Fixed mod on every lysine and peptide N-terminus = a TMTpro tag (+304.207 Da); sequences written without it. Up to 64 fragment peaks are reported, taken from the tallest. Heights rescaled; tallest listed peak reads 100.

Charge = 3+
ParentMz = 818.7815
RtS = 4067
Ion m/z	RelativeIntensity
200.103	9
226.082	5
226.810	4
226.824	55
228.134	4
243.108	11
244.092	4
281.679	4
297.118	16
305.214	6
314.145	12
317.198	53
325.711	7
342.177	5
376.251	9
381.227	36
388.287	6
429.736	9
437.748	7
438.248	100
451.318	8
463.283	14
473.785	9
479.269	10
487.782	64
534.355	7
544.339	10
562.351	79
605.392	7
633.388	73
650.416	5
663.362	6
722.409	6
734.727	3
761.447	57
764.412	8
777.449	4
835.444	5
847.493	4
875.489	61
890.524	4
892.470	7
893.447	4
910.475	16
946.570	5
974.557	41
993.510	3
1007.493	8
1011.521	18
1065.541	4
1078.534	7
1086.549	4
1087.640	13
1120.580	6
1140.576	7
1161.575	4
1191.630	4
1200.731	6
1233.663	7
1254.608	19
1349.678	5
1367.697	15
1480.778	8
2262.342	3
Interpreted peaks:
- y6, 910.48
- y7 +T, 1011.52
- y8 +E, 1140.58
- y9 +N, 1254.61
- y10 +L, 1367.70
- y11 +I, 1480.78
- b1 +A, 376.25
- b2 +S, 463.28
- b3 +V, 562.35
- b4 +A, 633.39
- b5 +Q, 761.45
- b6 +N, 875.49
- b7 +V, 974.56
- b8 +I, 1087.64
- b9 +L, 1200.73
- y6-H2O, 892.47
- y6-NH3, 893.45
- y7-H2O, 993.51
- y10-H2O, 1349.68
- b3-H2O, 544.34
- a3, 534.36
- a4, 605.39
- a6, 847.49
- internal AQ, 200.10
- internal NE-H2O, 226.08
- internal LN, 228.13
- internal QN, 243.11
- internal NE, 244.09
- internal AQN, 314.15
- internal QNV, 342.18
- internal KDD, 663.36
- internal TKDD, 764.41
- tag ion, 305.21
Assignment: ASVAQNVILNETKDDATG - 0.99
Mods: only the fixed ones
Theoretical neutral mass: 2453.3259 Da
Matched intensity: 54%
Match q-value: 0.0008
Source protein: Major outer membrane protein (Bd0427, Q6MQN4)
Protein positions: 286-303
Observed mass: 2453.323 Da
Peptide ends: one end was not made by the enzyme
Residues the ladder does not order: K13-G18

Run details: The digestion used trypsin. Instrument = Orbitrap Fusion Lumos.